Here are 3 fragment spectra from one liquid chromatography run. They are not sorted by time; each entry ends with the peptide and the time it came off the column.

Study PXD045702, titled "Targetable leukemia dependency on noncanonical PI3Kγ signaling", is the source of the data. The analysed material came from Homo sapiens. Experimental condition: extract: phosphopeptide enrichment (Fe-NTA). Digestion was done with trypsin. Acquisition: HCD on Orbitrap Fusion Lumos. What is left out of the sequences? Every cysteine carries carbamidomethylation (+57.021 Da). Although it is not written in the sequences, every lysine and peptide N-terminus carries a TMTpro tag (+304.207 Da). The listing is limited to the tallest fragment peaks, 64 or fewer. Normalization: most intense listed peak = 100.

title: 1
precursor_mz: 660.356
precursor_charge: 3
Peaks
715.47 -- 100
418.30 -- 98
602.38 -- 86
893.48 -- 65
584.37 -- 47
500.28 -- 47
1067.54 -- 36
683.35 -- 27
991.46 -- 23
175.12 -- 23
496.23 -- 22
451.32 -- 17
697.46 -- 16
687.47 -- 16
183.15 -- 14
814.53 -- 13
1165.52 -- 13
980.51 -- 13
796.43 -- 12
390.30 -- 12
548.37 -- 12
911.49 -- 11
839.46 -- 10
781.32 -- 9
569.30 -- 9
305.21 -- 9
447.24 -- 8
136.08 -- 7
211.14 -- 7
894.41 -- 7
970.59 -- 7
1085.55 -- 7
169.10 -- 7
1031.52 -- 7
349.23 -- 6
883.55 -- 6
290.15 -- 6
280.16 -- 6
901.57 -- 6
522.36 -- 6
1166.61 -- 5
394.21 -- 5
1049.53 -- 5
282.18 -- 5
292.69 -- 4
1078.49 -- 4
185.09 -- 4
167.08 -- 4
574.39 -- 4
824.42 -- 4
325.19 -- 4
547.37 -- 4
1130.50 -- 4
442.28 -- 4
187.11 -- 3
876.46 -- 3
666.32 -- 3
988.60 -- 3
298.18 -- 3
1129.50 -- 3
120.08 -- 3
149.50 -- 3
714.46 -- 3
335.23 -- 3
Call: IPSIVSSPLNS[+79.9663]PLDR - 99%
Interpreted peaks:
715.47 b4
418.30 b1
602.38 b3
893.48 y8-H3PO4
584.37 b3-H2O
500.28 y4
1067.54 y10-H3PO4
683.35 y6-H3PO4
991.46 y8
175.12 y1
496.23 y8++
697.46 b4-H2O
687.47 a4
183.15 int PL-CO
814.53 b5
1165.52 y10
980.51 y9-H3PO4
796.43 y7-H3PO4
390.30 a1
781.32 y6
569.30 y5-H3PO4
305.21 intact tag
447.24 y8-H3PO4++
211.14 int PL
894.41 y7
970.59 b7-H2O
169.10 int VS-H2O
883.55 b6-H2O
290.15 y2
280.16 int PSI-H2O
901.57 b6
1166.61 y11-H3PO4
1078.49 y9
185.09 int PS
167.08 int PS-H2O
574.39 a3
325.19 int PLN
187.11 int VS
988.60 b7
298.18 int PSI
RT: 102.7 min

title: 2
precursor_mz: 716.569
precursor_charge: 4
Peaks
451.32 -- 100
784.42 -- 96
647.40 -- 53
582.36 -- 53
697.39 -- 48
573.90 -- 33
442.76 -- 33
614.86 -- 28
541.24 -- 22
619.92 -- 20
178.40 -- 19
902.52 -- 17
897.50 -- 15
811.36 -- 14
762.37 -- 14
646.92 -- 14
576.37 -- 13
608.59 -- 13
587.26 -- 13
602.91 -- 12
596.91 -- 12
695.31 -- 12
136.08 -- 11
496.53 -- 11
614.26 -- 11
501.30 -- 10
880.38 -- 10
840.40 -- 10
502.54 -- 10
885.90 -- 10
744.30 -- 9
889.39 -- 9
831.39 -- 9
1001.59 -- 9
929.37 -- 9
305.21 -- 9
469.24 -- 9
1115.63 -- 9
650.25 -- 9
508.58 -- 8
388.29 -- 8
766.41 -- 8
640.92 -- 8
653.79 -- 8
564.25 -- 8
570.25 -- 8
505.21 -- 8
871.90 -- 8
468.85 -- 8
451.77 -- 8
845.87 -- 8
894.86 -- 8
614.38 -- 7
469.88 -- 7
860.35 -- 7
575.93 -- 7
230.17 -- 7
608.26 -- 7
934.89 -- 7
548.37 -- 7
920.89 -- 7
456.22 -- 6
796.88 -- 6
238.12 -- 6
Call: RVS[+79.9663]S[+79.9663]DEEHTVDSCISDMK - 99%
Interpreted peaks:
451.32 y1
784.42 y4
582.36 y2
697.39 y3
573.90 b11+++
897.50 y5
811.36 b11-H3PO4++
602.91 b12+++
502.54 b9+++
744.30 b9-H2O++
305.21 intact tag
766.41 y4-H2O
653.79 b8-H3PO4++
505.21 b5++
468.85 b8+++
894.86 b12-H2O++
860.35 b11++
934.89 b13-H3PO4++
456.22 b5-H3PO4++
RT: 51.9 min

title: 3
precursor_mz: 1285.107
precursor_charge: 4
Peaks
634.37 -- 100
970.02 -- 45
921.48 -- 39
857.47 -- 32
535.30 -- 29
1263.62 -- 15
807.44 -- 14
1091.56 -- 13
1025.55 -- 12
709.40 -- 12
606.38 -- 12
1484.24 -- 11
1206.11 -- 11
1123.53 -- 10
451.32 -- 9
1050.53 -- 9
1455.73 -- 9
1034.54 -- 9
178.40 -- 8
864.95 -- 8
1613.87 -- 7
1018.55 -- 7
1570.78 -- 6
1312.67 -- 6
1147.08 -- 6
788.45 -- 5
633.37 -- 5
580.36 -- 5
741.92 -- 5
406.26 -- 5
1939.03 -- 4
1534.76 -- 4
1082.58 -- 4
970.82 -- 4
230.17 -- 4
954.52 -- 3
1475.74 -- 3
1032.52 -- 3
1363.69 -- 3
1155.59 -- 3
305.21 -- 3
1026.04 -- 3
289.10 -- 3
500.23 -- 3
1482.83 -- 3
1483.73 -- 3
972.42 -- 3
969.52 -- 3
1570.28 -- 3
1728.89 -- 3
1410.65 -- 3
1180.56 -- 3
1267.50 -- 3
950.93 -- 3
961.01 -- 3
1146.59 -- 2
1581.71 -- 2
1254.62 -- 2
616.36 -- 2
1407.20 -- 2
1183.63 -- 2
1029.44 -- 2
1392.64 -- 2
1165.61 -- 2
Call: TEVPGS[+79.9663]PAGTEGNCQEATGPSTVDTQNEPLDMKEPDEEK - 99%
Interpreted peaks:
634.37 b3
970.02 y11++
921.48 y5
857.47 b6-H3PO4
535.30 b2
1263.62 y16++
807.44 y8++
1091.56 y13++
1025.55 b8-H3PO4
709.40 y3
606.38 a3
1484.24 y21++
1206.11 y15++
1123.53 b8
451.32 y1
1050.53 y6
1455.73 y20++
1034.54 y12++
864.95 y9++
1613.87 y8
1018.55 int PLDMKE
1570.78 y23++ M+1
1312.67 b11-H3PO4
1147.08 y14-NH3++
788.45 b5
580.36 y2
741.92 y7++
406.26 b1
1939.03 y11
1534.76 y22++
1082.58 b9-H3PO4
970.82 y20+++
954.52 b7-H3PO4
1475.74 y21-NH3++
1032.52 y6-H2O
1363.69 y18++
1155.59 y14++
305.21 intact tag
289.10 int CQ
500.23 int PSTVD
1482.83 y7
1483.73 b13-H3PO4
1570.28 y23++
1728.89 y9
1410.65 b11
1180.56 b9
961.01 y11-H2O++
1146.59 y14-H2O++
1581.71 b13
1254.62 y16-H2O++
616.36 b3-H2O
1407.20 y19++
1183.63 b10-H3PO4
1392.64 b11-H2O
RT: 64.6 min